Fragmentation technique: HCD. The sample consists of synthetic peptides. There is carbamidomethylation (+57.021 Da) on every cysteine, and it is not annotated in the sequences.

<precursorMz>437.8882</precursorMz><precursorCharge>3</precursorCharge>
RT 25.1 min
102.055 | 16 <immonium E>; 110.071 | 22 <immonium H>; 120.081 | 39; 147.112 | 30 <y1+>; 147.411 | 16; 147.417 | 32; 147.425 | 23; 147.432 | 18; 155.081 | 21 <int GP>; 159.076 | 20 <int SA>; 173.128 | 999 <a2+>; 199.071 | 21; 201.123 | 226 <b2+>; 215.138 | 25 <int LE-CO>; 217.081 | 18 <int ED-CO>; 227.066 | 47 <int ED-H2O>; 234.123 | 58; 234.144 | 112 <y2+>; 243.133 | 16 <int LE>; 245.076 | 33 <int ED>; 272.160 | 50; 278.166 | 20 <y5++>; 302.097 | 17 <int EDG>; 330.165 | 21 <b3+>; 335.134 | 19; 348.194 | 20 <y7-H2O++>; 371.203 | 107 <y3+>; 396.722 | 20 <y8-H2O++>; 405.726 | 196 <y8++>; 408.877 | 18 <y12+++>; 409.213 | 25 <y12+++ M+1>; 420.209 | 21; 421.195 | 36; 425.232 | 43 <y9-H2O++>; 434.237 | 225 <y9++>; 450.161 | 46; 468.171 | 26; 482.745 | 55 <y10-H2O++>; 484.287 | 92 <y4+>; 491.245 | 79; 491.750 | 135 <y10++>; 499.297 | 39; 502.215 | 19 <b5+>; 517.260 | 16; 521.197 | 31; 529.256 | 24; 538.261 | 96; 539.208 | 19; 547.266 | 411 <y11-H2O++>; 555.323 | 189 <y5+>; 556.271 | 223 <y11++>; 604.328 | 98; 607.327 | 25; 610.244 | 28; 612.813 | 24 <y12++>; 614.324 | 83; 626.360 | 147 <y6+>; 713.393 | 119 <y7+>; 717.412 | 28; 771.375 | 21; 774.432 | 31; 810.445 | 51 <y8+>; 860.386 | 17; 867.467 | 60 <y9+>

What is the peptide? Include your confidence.
* SLEDGPSAALHSK [99%]